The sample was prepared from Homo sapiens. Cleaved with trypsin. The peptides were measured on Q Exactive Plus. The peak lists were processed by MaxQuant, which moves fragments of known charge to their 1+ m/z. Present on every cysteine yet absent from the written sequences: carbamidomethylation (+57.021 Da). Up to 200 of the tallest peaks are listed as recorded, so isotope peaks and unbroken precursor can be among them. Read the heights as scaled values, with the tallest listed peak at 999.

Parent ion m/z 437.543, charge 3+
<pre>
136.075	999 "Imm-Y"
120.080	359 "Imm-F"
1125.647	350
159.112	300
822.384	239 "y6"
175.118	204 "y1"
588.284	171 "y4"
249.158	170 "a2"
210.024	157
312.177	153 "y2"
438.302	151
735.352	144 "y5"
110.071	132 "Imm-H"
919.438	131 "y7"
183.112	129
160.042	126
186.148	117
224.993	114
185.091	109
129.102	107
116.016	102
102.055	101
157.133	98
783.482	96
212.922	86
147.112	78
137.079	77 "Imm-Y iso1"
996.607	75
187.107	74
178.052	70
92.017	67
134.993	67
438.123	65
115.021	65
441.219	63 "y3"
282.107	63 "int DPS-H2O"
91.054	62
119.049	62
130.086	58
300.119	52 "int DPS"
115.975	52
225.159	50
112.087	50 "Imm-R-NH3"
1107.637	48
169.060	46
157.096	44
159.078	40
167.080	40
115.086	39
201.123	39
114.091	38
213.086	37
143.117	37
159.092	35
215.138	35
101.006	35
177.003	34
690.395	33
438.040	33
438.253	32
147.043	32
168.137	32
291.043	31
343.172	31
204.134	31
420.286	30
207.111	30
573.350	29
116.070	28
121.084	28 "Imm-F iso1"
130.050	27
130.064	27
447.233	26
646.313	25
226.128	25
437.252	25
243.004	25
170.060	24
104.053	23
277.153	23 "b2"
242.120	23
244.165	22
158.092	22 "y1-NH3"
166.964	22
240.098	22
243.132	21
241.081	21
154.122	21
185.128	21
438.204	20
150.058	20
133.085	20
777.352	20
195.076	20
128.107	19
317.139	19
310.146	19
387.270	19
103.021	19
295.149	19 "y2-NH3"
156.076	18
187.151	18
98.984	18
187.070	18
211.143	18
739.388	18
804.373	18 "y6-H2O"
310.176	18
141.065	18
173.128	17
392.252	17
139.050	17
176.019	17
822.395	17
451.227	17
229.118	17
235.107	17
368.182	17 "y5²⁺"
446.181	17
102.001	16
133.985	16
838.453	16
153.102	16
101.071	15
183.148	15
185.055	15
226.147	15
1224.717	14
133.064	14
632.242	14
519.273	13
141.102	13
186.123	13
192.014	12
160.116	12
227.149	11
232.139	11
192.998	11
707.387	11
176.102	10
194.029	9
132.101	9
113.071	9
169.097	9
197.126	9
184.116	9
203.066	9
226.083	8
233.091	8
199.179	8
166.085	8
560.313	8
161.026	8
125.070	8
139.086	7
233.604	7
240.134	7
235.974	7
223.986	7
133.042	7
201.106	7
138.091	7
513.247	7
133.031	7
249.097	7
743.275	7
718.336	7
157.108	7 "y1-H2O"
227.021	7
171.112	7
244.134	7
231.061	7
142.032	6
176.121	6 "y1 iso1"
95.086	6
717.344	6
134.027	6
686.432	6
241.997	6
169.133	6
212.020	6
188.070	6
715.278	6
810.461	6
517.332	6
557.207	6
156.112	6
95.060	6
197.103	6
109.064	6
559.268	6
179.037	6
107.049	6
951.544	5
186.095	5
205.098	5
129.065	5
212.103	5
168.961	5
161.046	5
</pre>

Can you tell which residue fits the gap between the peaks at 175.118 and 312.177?
Measured gap 137.059 versus residue mass 137.059: a match to histidine (H).

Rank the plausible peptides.
- YLDPSFFQ(+0.98)HR, probability 0.99

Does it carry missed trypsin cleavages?
It has none.